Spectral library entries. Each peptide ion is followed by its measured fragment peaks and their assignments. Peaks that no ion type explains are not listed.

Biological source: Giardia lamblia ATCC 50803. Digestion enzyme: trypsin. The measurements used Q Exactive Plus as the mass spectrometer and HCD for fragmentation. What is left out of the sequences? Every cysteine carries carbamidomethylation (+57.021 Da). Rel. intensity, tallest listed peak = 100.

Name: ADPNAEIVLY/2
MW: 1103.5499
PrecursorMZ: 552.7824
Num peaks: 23
84.045 3 immonium E-H2O
86.097 100 immonium L/I
87.056 3 immonium N
88.040 2 immonium D
102.055 3 immonium E
136.076 23 immonium Y
159.076 6 a2+
182.081 38 y1+
185.165 6 int. IV-CO
187.072 6 b2+
212.103 8 int. PN
213.159 8 int. IV
215.139 5 int. EI-CO
243.132 2 int. EI
283.140 8 int. PNA
295.165 16 y2+
412.182 12 int. PNAE
469.201 2 b5+
525.266 11 int. PNAEI
598.244 5 b6+
624.335 9 int. PNAEIV
711.330 9 b7+
810.401 5 b8+
ID confidence: confident, 99%

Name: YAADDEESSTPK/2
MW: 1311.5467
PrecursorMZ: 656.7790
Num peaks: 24
102.055 11 immonium E
115.087 5 int. AA-CO
129.102 50 y1-H2O+
130.086 4 y1-NH3+
136.076 100 immonium Y
143.081 3 int. AA
147.113 20 y1+
159.076 5 int. AD-CO
187.070 4 int. AD
207.112 75 a2+
226.155 3 y2-H2O+
235.107 61 b2+
244.165 23 y2+
306.142 3 b3+
345.213 5 y3+
421.170 3 b4+
432.243 4 y4+
519.277 10 y5+
648.313 5 y6+
777.363 10 y7+
892.381 13 y8+
1007.405 18 y9+
1078.454 46 y10+
1149.487 13 y11+
ID confidence: confident, 99%

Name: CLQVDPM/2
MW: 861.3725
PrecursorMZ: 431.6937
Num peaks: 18
70.066 100 immonium P
72.081 41 immonium V
84.045 9 immonium Q-NH3
86.097 100 immonium L/I
88.040 12 immonium D
101.071 17 immonium Q
104.053 18 immonium M
133.043 5 a1+
150.058 10 y1+
200.139 8 int. QV-CO
228.134 4 int. QV
246.127 20 a2+
247.111 50 y2+
274.122 13 b2+
343.161 9 int. QVD
402.180 20 b3+
501.250 4 b4+
616.275 3 b5+
ID confidence: fairly confident, 90%